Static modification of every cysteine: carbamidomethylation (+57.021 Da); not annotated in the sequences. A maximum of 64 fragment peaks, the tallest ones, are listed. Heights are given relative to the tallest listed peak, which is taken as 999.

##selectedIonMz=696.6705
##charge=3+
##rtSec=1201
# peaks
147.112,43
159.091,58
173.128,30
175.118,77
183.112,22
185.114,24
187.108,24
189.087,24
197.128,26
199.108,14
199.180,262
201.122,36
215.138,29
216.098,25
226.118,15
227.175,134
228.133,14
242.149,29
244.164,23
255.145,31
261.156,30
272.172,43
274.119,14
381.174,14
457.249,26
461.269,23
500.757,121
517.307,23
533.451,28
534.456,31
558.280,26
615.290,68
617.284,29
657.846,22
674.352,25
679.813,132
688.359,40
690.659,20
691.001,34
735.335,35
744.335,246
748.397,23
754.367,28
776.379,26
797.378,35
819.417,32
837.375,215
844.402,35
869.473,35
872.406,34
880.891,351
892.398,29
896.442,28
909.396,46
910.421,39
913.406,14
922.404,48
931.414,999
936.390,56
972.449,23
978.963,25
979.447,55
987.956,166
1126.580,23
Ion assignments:
mz,ion
175.118,y1
272.172,y2
457.249,y5
617.284,y6
844.402,y8
500.757,y9^2+
615.290,y11^2+
679.813,y12^2+
744.335,y13^2+
837.375,y14^2+
880.891,y15^2+
931.414,y16^2+
987.956,y17^2+
227.175,b2
255.145,y2-NH3
735.335,y13-H2O^2+
922.404,y16-H2O^2+
979.447,y17-NH3^2+
199.180,a2
690.659,precursor-H2O^3+
189.087,TS internal
197.128,LT-H2O internal
215.138,LT internal
228.133,VQ internal
274.119,SW internal
159.091,imm W
Top candidate: ILTSWEENDRVQCAGGPR
Probability: 99%
Alternatives: none
Modifications: only the fixed ones; Calculated mass: 2086.9854 Da; Mass error: +2.0 ppm; Matched intensity: 75%; Bonds covered: 13 of 17; Protein match: Serine/threonine-protein phosphatase 6 regulatory subunit 1 (PPP6R1, Q9UPN7); Residues: 443-460; Species: Homo sapiens; Precursor neutral mass: 2086.990 Da; Stretches of unproven order: N8-D9, V11-Q12, A14-G16

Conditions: This one is from Homo sapiens. The sample: material: extracellular vesicles from monocyte-derived macrophages. Digestion enzyme: trypsin. Peptide fragmentation: HCD.